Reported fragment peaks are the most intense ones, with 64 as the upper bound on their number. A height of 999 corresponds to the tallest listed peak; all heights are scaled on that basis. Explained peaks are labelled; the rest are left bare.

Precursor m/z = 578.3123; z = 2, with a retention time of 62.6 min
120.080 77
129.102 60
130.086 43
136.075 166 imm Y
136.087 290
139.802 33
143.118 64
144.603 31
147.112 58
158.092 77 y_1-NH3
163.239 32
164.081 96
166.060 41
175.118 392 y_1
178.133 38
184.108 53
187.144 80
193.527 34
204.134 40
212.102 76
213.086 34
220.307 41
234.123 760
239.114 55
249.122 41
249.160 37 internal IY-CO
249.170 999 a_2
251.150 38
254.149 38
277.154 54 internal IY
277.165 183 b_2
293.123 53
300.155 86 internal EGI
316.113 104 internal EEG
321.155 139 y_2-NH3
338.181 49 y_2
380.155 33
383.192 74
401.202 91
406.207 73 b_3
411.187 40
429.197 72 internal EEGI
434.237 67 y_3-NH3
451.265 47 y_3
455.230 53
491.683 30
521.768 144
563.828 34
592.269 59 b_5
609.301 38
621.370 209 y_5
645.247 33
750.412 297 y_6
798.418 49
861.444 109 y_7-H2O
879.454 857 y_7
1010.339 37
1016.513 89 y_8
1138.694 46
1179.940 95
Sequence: [+26.0157]-LHEEGIIYR 0.90
PTMs: an acetaldehyde adduct on the N-terminus
Precursor error: +1.4 ppm
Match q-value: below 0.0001
Protein match: Valine--tRNA ligase (VARS1, P26640)
Organism: Homo sapiens
Residues whose order the peaks leave open: none

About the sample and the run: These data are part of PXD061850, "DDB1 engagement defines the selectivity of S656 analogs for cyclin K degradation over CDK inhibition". The sample material stems from Homo sapiens. The study characterises S656, a molecular glue degrader that drives CRL4-dependent degradation of cyclin K, found in a phenotypic screen of primary acute myeloid leukemia specimens. Whole-proteome mass spectrometry compared OCI-AML5 cells treated for 5 hours with 8 µM S656 or DMSO vehicle in biological triplicate. The sample: strain: OCI-AML5; material: cells. Peptides were produced with trypsin as the protease. Peptides were fragmented with HCD and the spectra were recorded on Q Exactive HF.